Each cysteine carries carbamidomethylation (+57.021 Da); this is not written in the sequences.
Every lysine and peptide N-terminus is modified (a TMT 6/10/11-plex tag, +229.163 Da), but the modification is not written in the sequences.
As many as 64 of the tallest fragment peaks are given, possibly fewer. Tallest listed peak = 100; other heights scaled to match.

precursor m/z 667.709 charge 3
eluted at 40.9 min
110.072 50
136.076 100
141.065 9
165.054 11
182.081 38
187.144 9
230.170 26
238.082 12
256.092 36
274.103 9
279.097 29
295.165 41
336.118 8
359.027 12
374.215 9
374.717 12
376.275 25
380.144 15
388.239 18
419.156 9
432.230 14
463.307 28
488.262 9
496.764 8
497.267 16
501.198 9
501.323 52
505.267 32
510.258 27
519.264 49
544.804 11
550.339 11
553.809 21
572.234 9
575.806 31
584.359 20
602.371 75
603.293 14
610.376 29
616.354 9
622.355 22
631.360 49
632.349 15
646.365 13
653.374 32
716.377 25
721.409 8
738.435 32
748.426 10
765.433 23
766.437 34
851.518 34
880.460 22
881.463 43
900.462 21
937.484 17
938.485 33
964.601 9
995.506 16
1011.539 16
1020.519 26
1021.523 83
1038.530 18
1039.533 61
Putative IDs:
1) DSGNLPSHLLQFSK, 0.99
Formula: C84[13C]8H147N21[15N]2O26 | Bonds covered: 10 of 13 | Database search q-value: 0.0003 | Source protein: Pre-heme d1 synthase (ahbC, A0A6P1ZKS9) | Position in protein: 23-36 | Taxon: Oceanidesulfovibrio marinus | Observed mass: 2000.105 Da | Residues the ladder does not order: D1-S2, G3-N4, P6-S7
Peak assignments:
110.072 50 imm. H
136.076 100 n/a
141.065 9 n/a
165.054 11 n/a
182.081 38 n/a
187.144 9 n/a
230.170 26 cleaved tag
238.082 12 n/a
256.092 36 n/a
274.103 9 n/a
279.097 29 n/a
295.165 41 n/a
336.118 8 n/a
359.027 12 n/a
374.215 9 n/a
374.717 12 n/a
376.275 25 y1
380.144 15 n/a
388.239 18 n/a
419.156 9 n/a
432.230 14 b2
463.307 28 y2
488.262 9 n/a
496.764 8 n/a
497.267 16 n/a
501.198 9 n/a
501.323 52 n/a
505.267 32 n/a
510.258 27 b8-H2O^2+
519.264 49 b8^2+
544.804 11 n/a
550.339 11 n/a
553.809 21 n/a
572.234 9 n/a
575.806 31 b9^2+
584.359 20 n/a
602.371 75 n/a
603.293 14 b4
610.376 29 y3
616.354 9 n/a
622.355 22 n/a
631.360 49 n/a
632.349 15 b10^2+
646.365 13 n/a
653.374 32 n/a
716.377 25 b5
721.409 8 y4-NH3
738.435 32 y4
748.426 10 y11-NH3^2+
765.433 23 n/a
766.437 34 n/a
851.518 34 y5
880.460 22 n/a
881.463 43 n/a
900.462 21 b7
937.484 17 n/a
938.485 33 n/a
964.601 9 y6
995.506 16 n/a
1011.539 16 n/a
1020.519 26 n/a
1021.523 83 n/a
1038.530 18 n/a
1039.533 61 n/a

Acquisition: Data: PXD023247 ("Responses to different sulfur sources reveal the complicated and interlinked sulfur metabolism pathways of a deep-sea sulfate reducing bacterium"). The biological source of the sample is Oceanidesulfovibrio marinus. Conditions of this sample: run type: fraction series; strain: CS1; material: cells. Digest: trypsin. Spectra were acquired by HCD fragmentation; the instrument was Q Exactive Plus.